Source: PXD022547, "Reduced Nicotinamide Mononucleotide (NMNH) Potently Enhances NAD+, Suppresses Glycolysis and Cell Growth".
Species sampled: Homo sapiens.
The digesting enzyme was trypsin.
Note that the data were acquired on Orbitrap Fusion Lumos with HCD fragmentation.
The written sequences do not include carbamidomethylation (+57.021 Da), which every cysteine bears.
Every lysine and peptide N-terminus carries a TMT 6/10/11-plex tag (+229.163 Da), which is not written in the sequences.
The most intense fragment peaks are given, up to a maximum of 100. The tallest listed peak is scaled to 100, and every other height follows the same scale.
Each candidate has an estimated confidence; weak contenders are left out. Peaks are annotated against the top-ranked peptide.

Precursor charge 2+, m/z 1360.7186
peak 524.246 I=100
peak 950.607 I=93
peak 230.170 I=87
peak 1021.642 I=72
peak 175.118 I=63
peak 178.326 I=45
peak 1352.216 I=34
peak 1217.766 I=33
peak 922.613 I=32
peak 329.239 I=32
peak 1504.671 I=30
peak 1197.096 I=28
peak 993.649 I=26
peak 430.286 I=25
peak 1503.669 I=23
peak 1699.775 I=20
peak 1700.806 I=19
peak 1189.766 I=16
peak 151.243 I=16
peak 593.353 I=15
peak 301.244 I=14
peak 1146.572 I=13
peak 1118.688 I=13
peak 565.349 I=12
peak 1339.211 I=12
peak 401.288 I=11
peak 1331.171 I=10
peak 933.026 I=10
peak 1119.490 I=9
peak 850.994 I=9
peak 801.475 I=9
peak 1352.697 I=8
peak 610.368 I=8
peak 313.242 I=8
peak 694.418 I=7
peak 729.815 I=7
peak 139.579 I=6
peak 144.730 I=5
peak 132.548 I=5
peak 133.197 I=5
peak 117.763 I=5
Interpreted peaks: 175.118 y1; 230.170 whole tag; 301.244 a1; 329.239 b1; 430.286 b2; 524.246 y4; 565.349 a3; 593.353 b3; 801.475 b11^2+; 850.994 b12^2+; 922.613 a4; 950.607 b4; 993.649 a5; 1021.642 b5; 1118.688 b6; 1189.766 a7; 1217.766 b7; 1352.216 prec-17^2+; 1503.669 y13; 1504.671 y13 13C; 1699.775 y15
Peptide candidates:
1. VTYKAPVPTGEVYFADSFDR (99%)
Modified residues: only the fixed ones | Chemical formula: C121[13C]8H192N26[15N]2O36 | Calculated mass: 2719.4263 Da | Matched intensity: 76% | Bond coverage: 11 of 19 | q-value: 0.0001 | Protein match: Calnexin (CANX, P27824) | Species: Homo sapiens | Precursor neutral mass: 2719.423 Da | Order not fixed by the main ion series: P8-E11, Y13-D16, S17-D19